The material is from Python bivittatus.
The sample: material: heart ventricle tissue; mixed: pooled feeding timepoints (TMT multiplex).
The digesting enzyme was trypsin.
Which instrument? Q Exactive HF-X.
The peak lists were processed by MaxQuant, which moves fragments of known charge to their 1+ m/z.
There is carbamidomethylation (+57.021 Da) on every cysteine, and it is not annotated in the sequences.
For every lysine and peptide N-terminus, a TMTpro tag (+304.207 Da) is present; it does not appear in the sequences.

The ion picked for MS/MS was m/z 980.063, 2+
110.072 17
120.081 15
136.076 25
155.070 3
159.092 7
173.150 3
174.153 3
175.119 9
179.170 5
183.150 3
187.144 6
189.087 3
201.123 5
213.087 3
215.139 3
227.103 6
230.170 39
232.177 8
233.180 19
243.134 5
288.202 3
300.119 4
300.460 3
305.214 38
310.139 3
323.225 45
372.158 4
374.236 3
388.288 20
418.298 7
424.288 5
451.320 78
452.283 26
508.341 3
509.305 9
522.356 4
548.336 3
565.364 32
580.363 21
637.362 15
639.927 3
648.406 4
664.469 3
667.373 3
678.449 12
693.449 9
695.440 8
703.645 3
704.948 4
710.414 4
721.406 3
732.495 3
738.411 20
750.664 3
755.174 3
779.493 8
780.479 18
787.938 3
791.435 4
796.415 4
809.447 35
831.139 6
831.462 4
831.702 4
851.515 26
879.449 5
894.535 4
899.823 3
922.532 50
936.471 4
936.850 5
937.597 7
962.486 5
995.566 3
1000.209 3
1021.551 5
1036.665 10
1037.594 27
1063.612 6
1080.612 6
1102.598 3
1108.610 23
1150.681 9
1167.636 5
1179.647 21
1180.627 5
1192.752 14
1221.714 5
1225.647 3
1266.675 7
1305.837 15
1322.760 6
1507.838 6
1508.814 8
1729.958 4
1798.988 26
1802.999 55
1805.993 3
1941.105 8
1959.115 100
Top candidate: FGQTALWASLEK (very strong, 99%)
Modifications: only the fixed ones; Formula: C79[13C]14H145N17[15N]4O24; Matched intensity: 51%; Bonds covered: 11 of 11; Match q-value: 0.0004; Protein match: FH1/FH2 domain-containing protein 1 isoform X1 (FHOD1, A0A9F2R7B2); Species: Python bivittatus; Neutral mass: 1958.111 Da; Order not shown by the fragments: none
Interpreted peaks:
* 1959.115 = parent
* 451.320 = y1
* 922.532 = b6
* 305.214 = cleaved tag
* 809.447 = b5
* 1037.594 = y6
* 452.283 = b1
* 851.515 = y5
* 1108.610 = b7
* 580.363 = y2
* 1179.647 = b8
* 738.411 = b4
* 780.479 = y4
* 637.362 = b3
* 120.081 = imm F
* 509.305 = b2
* 693.449 = y3
* 1150.681 = y7
* 1508.814 = b11
* 159.092 = imm W
* 1266.675 = b9
* 1507.838 = y11
* 1322.760 = y9
* 1080.612 = a7
* 424.288 = a1
* 1221.714 = y8
* 710.414 = a4
* 894.535 = a6
* 791.435 = b5-H2O